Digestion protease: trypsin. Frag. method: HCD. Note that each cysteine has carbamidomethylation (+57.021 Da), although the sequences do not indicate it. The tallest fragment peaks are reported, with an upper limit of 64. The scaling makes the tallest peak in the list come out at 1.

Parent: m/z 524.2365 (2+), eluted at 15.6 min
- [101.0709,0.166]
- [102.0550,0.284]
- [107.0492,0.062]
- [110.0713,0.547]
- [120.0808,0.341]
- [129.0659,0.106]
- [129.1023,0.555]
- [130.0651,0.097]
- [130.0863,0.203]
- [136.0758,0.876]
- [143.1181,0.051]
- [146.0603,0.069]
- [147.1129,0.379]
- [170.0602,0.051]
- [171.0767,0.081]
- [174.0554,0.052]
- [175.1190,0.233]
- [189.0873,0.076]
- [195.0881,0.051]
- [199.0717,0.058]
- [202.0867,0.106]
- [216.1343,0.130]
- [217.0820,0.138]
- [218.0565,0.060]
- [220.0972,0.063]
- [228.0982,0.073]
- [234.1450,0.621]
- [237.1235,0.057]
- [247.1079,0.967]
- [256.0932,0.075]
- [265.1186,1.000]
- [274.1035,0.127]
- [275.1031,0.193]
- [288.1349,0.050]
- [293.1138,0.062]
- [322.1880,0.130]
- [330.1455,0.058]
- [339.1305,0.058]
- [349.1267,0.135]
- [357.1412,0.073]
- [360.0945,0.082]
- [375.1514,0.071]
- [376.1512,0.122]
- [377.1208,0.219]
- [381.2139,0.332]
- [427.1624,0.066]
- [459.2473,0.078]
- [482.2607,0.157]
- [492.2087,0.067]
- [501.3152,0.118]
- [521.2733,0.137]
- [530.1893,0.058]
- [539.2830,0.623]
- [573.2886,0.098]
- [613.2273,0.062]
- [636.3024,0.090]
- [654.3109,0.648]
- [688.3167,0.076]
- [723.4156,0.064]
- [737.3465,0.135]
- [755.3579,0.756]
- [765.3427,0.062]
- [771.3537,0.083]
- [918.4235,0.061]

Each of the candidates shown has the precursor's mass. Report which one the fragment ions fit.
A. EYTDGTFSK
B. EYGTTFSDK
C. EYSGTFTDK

A = EYTDGTFSK.

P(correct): 0.99
Interpreted peaks: y1 = 147.1129, y2 = 234.1450, y3 = 381.2139, y4 = 482.2607, y5 = 539.2830, y6 = 654.3109, y7 = 755.3579, y8 = 918.4235, b2 = 293.1138, y1-H2O = 129.1023, y1-NH3 = 130.0863, y2-H2O = 216.1343, y5-H2O = 521.2733, y6-H2O = 636.3024, y7-H2O = 737.3465, b2-H2O = 275.1031, b3-H2O = 376.1512, a1 = 102.0550, a2 = 265.1186, int TD-CO = 189.0873, int TD-H2O = 199.0717, int TD = 217.0820, int TDG-H2O = 256.0932, int TDG = 274.1035, int TDGT = 375.1514, immonium F = 120.0808, immonium Y = 136.0758